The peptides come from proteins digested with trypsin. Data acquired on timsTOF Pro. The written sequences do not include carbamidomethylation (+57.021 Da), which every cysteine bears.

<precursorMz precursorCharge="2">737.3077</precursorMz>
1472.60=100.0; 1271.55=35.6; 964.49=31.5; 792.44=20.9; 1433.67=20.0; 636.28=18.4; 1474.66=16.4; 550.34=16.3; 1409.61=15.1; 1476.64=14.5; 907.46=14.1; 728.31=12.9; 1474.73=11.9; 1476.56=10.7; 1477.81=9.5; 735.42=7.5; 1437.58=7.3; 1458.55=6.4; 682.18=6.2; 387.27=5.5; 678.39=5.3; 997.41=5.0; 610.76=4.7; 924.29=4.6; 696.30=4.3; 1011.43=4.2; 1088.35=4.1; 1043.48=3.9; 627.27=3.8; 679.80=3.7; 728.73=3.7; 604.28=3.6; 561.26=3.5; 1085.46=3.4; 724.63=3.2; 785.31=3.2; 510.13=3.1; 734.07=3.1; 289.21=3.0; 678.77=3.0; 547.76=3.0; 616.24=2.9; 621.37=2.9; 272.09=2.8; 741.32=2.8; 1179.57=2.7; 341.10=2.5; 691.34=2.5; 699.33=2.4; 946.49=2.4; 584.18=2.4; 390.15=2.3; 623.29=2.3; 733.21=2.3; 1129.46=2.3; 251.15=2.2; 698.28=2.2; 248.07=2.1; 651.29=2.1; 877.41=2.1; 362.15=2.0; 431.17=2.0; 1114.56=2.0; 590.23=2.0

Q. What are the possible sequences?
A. DSCM[Oxidation]GDGGGAYVLR [99%]

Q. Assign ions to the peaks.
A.
387.27,y3
550.34,y4
621.37,y5
678.39,y6
735.42,y7
792.44,y8
907.46,y9
964.49,y10
1271.55,y12
636.28,y12^2
679.80,y13^2
510.13,b4
682.18,b6
924.29,b10
946.49,y10-H2O
547.76,y11-NH3^2
604.28,y12-CH4SO^2
627.27,y12-H2O^2
728.31,prec-H2O^2

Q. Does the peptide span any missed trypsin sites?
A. None present.

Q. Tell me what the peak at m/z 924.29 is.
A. What appears at m/z 924.29 is b10, namely the first 10 residues (DSCMGDGGGA), charge 1+.